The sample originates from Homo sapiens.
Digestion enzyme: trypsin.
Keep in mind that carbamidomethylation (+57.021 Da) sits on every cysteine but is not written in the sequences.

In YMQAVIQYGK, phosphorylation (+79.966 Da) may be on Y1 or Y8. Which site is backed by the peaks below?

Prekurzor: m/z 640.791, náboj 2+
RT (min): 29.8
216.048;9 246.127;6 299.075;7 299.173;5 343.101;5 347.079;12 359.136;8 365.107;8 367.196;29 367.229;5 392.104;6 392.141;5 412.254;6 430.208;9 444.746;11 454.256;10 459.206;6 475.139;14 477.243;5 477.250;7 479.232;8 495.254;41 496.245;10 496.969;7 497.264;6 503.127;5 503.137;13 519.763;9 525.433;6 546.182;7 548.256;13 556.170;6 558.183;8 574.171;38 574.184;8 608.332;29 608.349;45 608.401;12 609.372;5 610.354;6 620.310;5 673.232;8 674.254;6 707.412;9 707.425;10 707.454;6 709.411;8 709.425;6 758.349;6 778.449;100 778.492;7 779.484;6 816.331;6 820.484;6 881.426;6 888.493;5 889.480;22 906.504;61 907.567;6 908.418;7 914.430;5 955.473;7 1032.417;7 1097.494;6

Compatible with y4+ at 495.254, y7+ at 778.449 and y8+ at 906.504: Y1. Not compatible: Y8. Position of the modification: Y1. Written out: Y[Phospho]MQAVIQYGK.

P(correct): 99%
Fragment assignments:
m/z 367.196: y3+ +YGK
m/z 495.254: y4+ +Q
m/z 608.332: y5+ +I
m/z 707.412: y6+ +V
m/z 778.449: y7+ +A
m/z 906.504: y8+ +Q
m/z 503.137: b3+ +Y[Phospho]MQ
m/z 574.171: b4+ +A
m/z 673.232: b5+ +V
m/z 477.243: y4-H2O+
m/z 889.480: y8-NH3+
m/z 556.170: b4-H2O+
m/z 347.079: a2+
m/z 475.139: a3+
m/z 299.173: internal QAV
m/z 412.254: internal QAVI
m/z 430.208: internal MQAV